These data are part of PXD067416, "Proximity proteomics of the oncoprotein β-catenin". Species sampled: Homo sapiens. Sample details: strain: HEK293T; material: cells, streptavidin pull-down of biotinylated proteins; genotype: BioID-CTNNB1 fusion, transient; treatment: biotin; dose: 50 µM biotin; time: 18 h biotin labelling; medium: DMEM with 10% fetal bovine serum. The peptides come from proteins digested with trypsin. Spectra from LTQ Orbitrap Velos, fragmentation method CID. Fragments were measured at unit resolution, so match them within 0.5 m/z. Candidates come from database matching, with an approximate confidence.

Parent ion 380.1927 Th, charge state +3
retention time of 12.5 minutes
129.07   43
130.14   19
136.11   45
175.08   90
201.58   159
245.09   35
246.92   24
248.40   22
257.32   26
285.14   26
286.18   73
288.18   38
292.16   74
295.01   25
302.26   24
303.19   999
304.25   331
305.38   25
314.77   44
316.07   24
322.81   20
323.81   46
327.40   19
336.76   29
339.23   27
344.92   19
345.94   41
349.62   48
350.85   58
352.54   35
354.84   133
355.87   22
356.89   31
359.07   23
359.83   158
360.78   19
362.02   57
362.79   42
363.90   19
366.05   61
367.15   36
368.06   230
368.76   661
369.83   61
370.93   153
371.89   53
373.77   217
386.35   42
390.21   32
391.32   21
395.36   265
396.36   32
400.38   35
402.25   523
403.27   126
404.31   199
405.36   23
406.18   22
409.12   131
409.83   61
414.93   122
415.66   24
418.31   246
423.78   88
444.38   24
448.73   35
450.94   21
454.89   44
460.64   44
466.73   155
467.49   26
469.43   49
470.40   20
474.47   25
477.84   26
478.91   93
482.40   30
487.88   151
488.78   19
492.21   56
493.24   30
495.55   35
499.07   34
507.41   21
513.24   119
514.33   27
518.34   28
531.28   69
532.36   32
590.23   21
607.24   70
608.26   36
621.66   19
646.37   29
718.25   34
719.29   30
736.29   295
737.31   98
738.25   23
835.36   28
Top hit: YKAEDEVQR with an M+1 precursor, probable; else QQHVEDVQR, outside chance
Another sequence also explains some of the peaks.
Modified residues: none
Molecular formula: C48H76N14O18
Share of listed intensity explained: 54%
Peak annotations (first sequence): 175.08 is y1+; 201.58 is y3++; 292.16 is b2+; 303.19 is y2+; 359.83 is b6-H2O++; 368.76 is b6++; 402.25 is y3+; 403.27 is y3+ 13C; 409.12 is b7-H2O++; 414.93 is y7-H2O++; 418.31 is b7++; 423.78 is y7++; 478.91 is y8-H2O++; 487.88 is y8++; 492.21 is b4+; 513.24 is y4-H2O+; 514.33 is y4-H2O+ 13C; 531.28 is y4+; 532.36 is y4+ 13C; 607.24 is b5+; 608.26 is b5+ 13C; 646.37 is y5+; 736.29 is b6+; 737.31 is b6+ 13C; 835.36 is b7+